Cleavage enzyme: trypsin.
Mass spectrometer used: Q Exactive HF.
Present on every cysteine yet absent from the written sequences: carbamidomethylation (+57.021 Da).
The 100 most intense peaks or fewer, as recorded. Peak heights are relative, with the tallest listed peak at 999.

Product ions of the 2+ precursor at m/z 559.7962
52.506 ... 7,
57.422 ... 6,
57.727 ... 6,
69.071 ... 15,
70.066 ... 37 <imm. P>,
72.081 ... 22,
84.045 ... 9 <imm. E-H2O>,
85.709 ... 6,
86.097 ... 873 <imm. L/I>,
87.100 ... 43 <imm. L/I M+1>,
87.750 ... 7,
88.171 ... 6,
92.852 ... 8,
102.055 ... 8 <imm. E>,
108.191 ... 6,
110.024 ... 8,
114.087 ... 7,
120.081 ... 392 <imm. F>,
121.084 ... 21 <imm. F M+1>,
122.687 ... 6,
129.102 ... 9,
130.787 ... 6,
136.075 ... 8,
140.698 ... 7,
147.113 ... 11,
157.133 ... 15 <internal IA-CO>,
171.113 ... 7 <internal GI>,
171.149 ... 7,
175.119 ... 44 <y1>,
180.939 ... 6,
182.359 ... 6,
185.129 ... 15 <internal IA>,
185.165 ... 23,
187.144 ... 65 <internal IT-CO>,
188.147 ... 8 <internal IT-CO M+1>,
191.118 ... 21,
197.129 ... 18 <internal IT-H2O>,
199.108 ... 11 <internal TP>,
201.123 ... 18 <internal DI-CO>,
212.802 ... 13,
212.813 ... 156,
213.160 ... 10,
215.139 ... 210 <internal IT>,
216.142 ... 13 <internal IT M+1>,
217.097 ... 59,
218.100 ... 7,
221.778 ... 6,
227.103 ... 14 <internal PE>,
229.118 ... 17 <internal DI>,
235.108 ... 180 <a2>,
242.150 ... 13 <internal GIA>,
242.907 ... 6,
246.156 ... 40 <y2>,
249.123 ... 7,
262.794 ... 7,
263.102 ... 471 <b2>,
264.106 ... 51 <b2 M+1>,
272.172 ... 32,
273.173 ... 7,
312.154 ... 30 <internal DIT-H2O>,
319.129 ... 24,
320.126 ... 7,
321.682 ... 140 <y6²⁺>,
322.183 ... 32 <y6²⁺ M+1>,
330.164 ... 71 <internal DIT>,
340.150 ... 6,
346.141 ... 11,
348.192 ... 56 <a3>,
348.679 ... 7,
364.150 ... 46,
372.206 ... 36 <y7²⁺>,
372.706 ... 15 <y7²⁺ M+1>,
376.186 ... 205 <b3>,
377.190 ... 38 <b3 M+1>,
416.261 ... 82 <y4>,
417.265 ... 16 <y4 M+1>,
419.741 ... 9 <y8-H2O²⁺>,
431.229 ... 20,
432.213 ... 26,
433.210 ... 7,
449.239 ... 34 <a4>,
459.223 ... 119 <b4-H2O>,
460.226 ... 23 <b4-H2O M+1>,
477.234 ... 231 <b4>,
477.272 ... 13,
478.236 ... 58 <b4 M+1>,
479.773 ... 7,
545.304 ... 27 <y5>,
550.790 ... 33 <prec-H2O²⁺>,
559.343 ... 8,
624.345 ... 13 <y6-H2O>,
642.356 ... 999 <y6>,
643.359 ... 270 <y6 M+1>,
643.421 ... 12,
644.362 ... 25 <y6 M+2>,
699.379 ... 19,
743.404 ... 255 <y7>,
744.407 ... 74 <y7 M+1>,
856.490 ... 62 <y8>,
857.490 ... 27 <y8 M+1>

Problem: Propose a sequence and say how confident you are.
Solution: FDITPEGIAR
Posterior probability: 0.99

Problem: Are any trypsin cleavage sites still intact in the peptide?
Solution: No missed cleavages.

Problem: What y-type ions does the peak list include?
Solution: y1, y2, y4, y5, y6, y7 and y8.

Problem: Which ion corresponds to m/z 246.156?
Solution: Assignment for m/z 246.156: y2, i.e. the last 2 residues (AR), charge 1+.

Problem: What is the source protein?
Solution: Transketolase (CNAG_07445, J9VL23), residues 649 to 658.